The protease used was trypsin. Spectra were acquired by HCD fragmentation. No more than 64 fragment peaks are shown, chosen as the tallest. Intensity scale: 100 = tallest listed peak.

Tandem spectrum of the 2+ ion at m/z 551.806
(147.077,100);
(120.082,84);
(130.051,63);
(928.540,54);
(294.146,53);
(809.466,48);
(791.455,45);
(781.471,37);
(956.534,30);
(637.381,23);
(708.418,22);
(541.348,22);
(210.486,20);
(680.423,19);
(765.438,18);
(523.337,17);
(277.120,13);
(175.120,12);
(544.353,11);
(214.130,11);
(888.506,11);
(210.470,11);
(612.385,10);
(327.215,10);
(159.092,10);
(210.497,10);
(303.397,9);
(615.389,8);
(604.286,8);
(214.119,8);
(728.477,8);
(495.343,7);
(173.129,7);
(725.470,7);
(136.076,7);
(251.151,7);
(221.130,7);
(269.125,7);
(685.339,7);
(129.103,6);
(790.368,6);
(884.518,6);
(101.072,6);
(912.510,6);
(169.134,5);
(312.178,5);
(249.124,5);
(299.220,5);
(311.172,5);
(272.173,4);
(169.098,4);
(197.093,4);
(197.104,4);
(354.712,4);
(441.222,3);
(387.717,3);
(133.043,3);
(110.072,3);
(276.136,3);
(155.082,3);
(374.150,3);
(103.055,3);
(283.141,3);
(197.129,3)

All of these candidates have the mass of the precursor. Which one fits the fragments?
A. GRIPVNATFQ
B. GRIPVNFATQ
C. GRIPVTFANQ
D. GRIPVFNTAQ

Pick A, GRIPVNATFQ.

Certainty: 0.99
Fragment ions: 101.072 is Imm-Q | 120.082 is Imm-F | 130.051 is y1-17 | 147.077 is y1 | 169.134 is internal-PV-28 | 197.104 is b2-17 | 197.129 is internal-PV | 214.119 is internal-VN | 214.130 is b2 | 221.130 is internal-TF-28 | 249.124 is internal-TF | 276.136 is y2-18 | 277.120 is y2-17 | 294.146 is y2 | 299.220 is a3 | 311.172 is internal-PVN | 327.215 is b3 | 354.712 is b7^2+ | 495.343 is a5 | 523.337 is b5 | 637.381 is b6 | 680.423 is a7 | 708.418 is b7 | 781.471 is a8 | 791.455 is b8-18 | 809.466 is b8 | 928.540 is a9 | 956.534 is b9